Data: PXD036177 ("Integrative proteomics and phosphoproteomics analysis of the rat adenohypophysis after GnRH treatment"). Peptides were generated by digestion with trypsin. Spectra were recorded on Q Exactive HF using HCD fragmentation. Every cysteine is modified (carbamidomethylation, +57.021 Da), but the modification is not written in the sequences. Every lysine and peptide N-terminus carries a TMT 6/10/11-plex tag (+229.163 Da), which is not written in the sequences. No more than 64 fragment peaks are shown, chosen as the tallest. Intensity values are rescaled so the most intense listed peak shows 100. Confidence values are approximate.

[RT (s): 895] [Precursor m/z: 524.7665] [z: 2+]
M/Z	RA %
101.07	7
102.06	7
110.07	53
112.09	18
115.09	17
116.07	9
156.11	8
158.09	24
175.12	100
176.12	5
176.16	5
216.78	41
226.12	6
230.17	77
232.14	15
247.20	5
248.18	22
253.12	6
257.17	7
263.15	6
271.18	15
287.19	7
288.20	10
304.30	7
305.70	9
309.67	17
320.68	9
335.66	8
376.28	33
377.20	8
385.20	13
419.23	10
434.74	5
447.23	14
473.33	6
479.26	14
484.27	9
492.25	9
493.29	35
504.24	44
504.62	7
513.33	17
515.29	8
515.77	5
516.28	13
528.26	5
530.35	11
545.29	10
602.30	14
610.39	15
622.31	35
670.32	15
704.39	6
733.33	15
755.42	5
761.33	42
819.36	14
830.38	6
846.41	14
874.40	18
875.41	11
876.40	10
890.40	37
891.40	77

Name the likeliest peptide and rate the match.
#1 GCGPCLR (prob. 98%)

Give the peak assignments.
112.09 [R-NH3 immonium]; 158.09 [y1-NH3]; 175.12 [y1]; 230.17 [tag ion]; 271.18 [y2-NH3]; 287.19 [b1]; 288.20 [y2]; 419.23 [a2]; 447.23 [b2]; 504.24 [b3]; 515.77 [precursor-H2O++]; 528.26 [y4-NH3]; 545.29 [y4]; 602.30 [y5]; 733.33 [a5]; 761.33 [b5]